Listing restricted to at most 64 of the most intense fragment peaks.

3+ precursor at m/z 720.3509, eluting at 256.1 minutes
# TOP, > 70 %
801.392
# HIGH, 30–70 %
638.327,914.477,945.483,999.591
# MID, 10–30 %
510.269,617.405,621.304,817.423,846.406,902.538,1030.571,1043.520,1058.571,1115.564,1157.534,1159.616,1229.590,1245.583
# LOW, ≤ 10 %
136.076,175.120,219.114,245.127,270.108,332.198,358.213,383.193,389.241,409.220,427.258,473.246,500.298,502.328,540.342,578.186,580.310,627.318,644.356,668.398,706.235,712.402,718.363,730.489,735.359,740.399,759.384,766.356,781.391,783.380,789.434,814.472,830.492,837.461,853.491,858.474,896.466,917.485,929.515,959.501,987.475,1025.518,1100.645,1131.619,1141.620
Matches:
* ALLELQM(+15.99)DGEEIYQTFSR - confident
Modified residues: oxidation on M7
Formula: C94H147N23O33S
Error: +2.6 ppm
Bond coverage: 12 of 17
Protein: Elongation factor 2, putative (BN1205_043820, B6KID3)
Protein positions: 157-174
Protein's organism: Toxoplasma gondii
Neutral mass: 2158.031 Da
Order taken from the database: A1-E4, M7-D8, F16-S17
What each peak is:
imm. Y	136.076
y1	175.120
y2-NH3	245.127
y3	409.220
b4	427.258
y4	510.269
b5	540.342
y5-NH3	621.304
y5	638.327
b6	668.398
y6-H2O	783.380
y6	801.392
y7-H2O	896.466
y7	914.477
b9	987.475
y8-H2O	1025.518
y8	1043.520
y10	1229.590
b11	1245.583
Looks chimeric with: VSDYRPVQITPGDLPFLLK/3 at m/z 720.07, with y5 617.405, y6 730.489, b7 817.423, y8 902.538, b8 945.483, y9 999.591, b9 1058.571, y10 1100.645, b10 1159.616

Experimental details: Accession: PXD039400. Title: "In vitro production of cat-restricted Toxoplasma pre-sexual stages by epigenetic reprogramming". The study covers Homo sapiens and Toxoplasma gondii RH. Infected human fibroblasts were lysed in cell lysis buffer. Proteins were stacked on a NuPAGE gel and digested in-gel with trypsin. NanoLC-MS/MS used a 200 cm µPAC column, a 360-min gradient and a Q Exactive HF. Experimental condition: strain: RH AP2XII-1 mAID / AP2XI-2 mAID; material: infected human foreskin fibroblast cells; genotype: AP2XII-1 and AP2XI-2 conditional double knockdown (auxin-inducible degron); treatment: indole-3-acetic acid (AP2 depletion); time: 48 h; medium: DMEM with 10% fetal bovine serum. Proteolysis was carried out with trypsin. Acquisition instrument: Q Exactive HF.